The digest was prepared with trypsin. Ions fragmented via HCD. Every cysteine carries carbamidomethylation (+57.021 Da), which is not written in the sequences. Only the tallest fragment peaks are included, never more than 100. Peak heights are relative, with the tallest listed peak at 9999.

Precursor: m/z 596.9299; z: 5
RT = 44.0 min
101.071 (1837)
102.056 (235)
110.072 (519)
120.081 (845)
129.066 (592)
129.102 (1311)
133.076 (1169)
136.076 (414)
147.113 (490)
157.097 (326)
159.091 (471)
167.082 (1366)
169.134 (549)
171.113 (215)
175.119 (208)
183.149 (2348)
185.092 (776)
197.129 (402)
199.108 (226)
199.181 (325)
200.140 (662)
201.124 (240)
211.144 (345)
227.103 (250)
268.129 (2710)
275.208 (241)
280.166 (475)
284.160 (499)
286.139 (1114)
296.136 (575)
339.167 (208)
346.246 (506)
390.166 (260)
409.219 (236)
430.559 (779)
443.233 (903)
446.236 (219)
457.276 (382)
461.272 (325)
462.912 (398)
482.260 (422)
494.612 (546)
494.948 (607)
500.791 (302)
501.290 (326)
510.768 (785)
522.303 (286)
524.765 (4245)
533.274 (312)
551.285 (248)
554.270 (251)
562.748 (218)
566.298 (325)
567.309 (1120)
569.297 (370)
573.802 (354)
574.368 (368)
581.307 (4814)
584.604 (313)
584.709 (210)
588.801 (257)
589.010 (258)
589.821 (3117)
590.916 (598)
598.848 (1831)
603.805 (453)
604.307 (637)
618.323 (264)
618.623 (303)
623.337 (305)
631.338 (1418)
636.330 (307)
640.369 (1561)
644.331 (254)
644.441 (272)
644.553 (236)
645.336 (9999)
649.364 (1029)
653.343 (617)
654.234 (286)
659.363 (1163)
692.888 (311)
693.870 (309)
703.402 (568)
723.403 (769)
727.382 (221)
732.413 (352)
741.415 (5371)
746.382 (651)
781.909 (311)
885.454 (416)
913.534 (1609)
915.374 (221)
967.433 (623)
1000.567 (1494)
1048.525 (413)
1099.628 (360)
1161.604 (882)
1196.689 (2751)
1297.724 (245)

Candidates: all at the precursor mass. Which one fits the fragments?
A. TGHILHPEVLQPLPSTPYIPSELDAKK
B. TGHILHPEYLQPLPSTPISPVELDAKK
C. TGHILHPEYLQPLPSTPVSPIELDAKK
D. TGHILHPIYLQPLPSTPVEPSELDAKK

Final answer: C, TGHILHPEYLQPLPSTPVSPIELDAKK. Count the b and y ions that match: 13 for A, 27 for B, 31 for C and 9 for D.

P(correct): 99%
Ion assignments:
b11^2 645.336
y14^2 741.415
b10^2 581.307
b9^2 524.765
y11 1196.689
PST-H2O internal 268.129
PL-CO internal 183.149
imm. Q 101.071
y11^2 598.848
y8 913.534
y12-H2O^2 640.369
y9 1000.567
PS-H2O internal 167.082
y1-H2O 129.102
b6 659.363
PST internal 286.139
y12^2 649.364
b8^2 443.233
b10 1161.604
b11^3 430.559
PS internal 185.092
AK internal 200.140
y14^3 13C 494.948
b3 296.136
y6 703.402
PV-CO internal 169.134
y14^3 494.612
imm. H 110.072
y3 346.246
PVS internal 284.160
y1 147.113
PSTPV internal 482.260
b8 885.454
imm. Y 136.076
b9 1048.525
PV internal 197.129
b12^3 462.912
y8^2 457.276
PSTPVS internal 569.297
y10 1099.628
y14-H2O^2 732.413
PL internal 211.144
PS-CO internal 157.097
y9^2 13C 501.290
y4 461.272
y13^2 692.888
b12^2 693.870
b11-H2O^2 636.330
PVSPIE internal 623.337
y9^2 500.791
b5 522.303
PEY internal 390.166
PE internal 227.103
y12 1297.724
y2 275.208
b4 409.219
imm. E 102.056
TP internal 199.108
TP-CO internal 171.113